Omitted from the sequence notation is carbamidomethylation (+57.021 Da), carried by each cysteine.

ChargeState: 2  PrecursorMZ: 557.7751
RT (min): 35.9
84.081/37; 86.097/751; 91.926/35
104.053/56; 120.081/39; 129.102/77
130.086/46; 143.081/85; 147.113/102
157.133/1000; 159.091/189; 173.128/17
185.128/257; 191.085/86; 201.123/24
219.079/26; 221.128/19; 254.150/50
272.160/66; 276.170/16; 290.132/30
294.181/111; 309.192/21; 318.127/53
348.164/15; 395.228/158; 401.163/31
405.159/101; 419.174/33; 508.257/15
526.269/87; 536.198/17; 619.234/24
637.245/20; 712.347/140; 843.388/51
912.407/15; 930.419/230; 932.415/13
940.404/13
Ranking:
1. ALSMWMTFK (high, 99%)
Modified residues: none
Theoretical neutral mass: 1113.5351 Da
Error: +0.5 ppm
Bond coverage: 7 of 8
Observed mass: 1113.536 Da
Order not shown by the fragments: A1-L2
Annotated peaks: 157.133: a2; 86.097: immonium L/I; 185.128: b2; 930.419: y7; 159.091: immonium W; 395.228: y3; 712.347: y5; 294.181: y2; 147.113: y1; 405.159: internal-SMW; 526.269: y4; 191.085: internal-SM-CO; 129.102: y1-H2O; 272.160: b3; 104.053: immonium M; 318.127: internal-MW; 843.388: y6; 254.150: b3-H2O; 130.086: y1-NH3; 120.081: immonium F; 84.081: immonium K-NH3; 419.174: internal-WMT; 401.163: internal-WMT-H2O; 290.132: internal-MW-CO; 219.079: internal-SM; 201.123: internal-LS; 173.128: internal-LS-CO; 536.198: internal-SMWM; 276.170: y2-H2O; 348.164: y5-NH3++; 508.257: y4-H2O; 912.407: y7-H2O

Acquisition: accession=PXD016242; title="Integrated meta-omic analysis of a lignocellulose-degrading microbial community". Experimental condition: organism: SEM1b microbial consortium (Ruminiclostridium thermocellum, Coprothermobacter proteolyticus, Methanothermobacter thermautotrophicus and others); material: cells from culture; medium: spruce cellulose medium; time: 13 h. Enzyme used for proteolysis: trypsin. Acquired on Q Exactive with HCD.